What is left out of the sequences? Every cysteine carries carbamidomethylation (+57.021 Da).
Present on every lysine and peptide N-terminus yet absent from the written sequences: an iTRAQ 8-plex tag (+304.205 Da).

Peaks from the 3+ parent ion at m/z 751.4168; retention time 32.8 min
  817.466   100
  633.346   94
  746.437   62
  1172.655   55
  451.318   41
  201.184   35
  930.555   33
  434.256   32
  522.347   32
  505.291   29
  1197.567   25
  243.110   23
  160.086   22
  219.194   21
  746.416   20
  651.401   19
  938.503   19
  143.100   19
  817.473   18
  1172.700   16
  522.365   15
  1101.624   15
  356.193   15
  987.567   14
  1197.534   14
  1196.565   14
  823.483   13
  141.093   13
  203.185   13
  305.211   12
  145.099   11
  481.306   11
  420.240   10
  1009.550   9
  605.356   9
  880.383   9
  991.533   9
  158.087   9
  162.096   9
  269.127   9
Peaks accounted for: [(451.318, "y1"), (522.347, "y2"), (651.401, "y3"), (823.483, "y5"), (938.503, "y6"), (1009.550, "y7"), (434.256, "b1"), (505.291, "b2"), (633.346, "b3"), (746.437, "b4"), (817.473, "b5"), (930.555, "b6"), (987.567, "b7"), (1101.624, "b8"), (1172.655, "b9"), (991.533, "y7-18"), (605.356, "a3"), (243.110, "int GNA"), (356.193, "int ALGN"), (305.211, "tag ion")]
Top candidate: EAQLALGNAAADATEAK
Assignment confidence: firm, 99%
Molecular formula: C82[13C]14H162N26[15N]2O33; Theoretical neutral mass: 2251.2269 Da; Error: +0.7 ppm; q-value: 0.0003; Protein match: Laminin subunit gamma-1 (Lamc1, P02468); Measured neutral mass: 2251.229 Da; Order taken from the database: A13-T14

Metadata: The origin of the sample is Mus musculus. Sample conditions: material: cultured fibroblast cells; time: 24 h treatment; medium: DMEM with 10% fetal bovine serum; mixed in run: normal NIH-3T3 and Ras-transformed NIH-3T3 cells treated with vehicle (DMSO), geldanamycin, PU-H71 or pochoxime A. Digested with trypsin. For these measurements the instrument was TripleTOF 5600.